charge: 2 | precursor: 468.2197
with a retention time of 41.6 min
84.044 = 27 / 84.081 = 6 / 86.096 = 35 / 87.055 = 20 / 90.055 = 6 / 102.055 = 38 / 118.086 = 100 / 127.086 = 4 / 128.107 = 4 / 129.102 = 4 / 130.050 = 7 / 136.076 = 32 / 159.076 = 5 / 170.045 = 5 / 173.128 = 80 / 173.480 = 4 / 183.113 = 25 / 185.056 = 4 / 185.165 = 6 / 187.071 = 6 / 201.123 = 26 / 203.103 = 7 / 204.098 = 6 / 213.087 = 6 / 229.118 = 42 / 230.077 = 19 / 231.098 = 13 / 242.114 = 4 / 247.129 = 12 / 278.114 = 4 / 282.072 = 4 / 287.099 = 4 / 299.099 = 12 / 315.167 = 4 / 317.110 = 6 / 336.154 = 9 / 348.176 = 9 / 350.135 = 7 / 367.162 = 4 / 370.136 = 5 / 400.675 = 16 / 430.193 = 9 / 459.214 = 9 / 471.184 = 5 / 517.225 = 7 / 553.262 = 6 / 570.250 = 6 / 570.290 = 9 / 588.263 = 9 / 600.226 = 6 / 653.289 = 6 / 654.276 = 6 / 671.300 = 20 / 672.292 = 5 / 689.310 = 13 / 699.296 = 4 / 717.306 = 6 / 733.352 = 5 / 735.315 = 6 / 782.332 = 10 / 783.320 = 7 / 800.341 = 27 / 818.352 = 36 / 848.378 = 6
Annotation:
  84.044 E-H2O immonium
  86.096 L/I immonium
  87.055 N immonium
  102.055 E immonium
  118.086 y(1)
  159.076 int(SA)
  173.128 a(2)
  183.113 b(2)-H2O
  201.123 b(2)
  203.103 int(TE-CO)
  213.087 int(TE-H2O)
  229.118 y(2)-H2O
  230.077 int(ND)
  231.098 int(TE)
  247.129 y(2)
  299.099 int(NDS-H2O)
  315.167 b(3)
  317.110 int(NDS)
  348.176 y(3)
  430.193 b(4)
  459.214 p-H2O++
  517.225 b(5)
  570.250 b(6)-H2O
  588.263 b(6)
  671.300 b(7)-H2O
  689.310 b(7)
  717.306 y(7)-H2O
  735.315 y(7)
  800.341 b(8)-H2O
  818.352 b(8)
Candidate: SLNDSATEV
How sure: confident
Monoisotopic mass: 934.4244 Da | Explained intensity: 74% | Bond coverage: 7 of 8 | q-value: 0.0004 | Precursor neutral mass: 934.425 Da | Order not shown by the fragments: S1-L2

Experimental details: Species sampled: Homo sapiens. Conditions of this sample: run type: fraction series; strain: SK-N-MC expressing HLA-A*02:01; material: cells; health: Ewing sarcoma; treatment: interferon gamma; dose: 100 IU/mL; time: 24 h; extract: HLA class I peptides (bb7.2 immunoprecipitation); fraction: 10. The peptides were analyzed without enzymatic digestion. Setup: Orbitrap Fusion, HCD.